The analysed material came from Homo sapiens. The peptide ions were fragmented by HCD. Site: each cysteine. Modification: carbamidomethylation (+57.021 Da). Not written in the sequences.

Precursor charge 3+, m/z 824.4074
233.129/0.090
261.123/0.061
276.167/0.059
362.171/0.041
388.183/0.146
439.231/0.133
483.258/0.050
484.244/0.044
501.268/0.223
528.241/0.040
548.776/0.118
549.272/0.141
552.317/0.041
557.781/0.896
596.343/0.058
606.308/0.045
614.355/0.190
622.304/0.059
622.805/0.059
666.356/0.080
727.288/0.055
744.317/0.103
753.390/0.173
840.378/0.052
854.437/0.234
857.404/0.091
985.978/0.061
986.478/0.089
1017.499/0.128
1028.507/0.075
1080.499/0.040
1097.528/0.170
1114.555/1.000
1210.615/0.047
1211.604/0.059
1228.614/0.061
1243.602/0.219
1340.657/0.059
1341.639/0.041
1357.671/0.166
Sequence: STAQILGNNESIEPYTSNIYTR
Reliability: confident, 99%
Modifications: none; Theoretical neutral mass: 2470.1976 Da; Precursor error: +1.1 ppm; Bond coverage: 13 of 21; Protein: Ribonucleoside-diphosphate reductase large subunit (RRM1, P23921); Residues: 606-627; Protein's organism: Homo sapiens
Fragment ions:
  233.129 PY-CO internal
  261.123 PY internal
  276.167 y2
  362.171 PYT internal
  388.183 b4
  439.231 y3
  483.258 b5-H2O
  484.244 b5-NH3
  501.268 b5
  548.776 y9-H2O²⁺
  549.272 y9-NH3²⁺
  552.317 y4
  557.781 y9²⁺
  596.343 b6-H2O
  614.355 b6
  622.304 y10²⁺
  622.805 y10²⁺ M+1
  666.356 y5
  753.390 y6
  854.437 y7
  985.978 y17²⁺
  986.478 y17²⁺ M+1
  1017.499 y8
  1028.507 b10
  1097.528 b11-H2O
  1114.555 y9
  1210.615 b12-H2O
  1211.604 b12-NH3
  1228.614 b12
  1243.602 y10
  1357.671 b13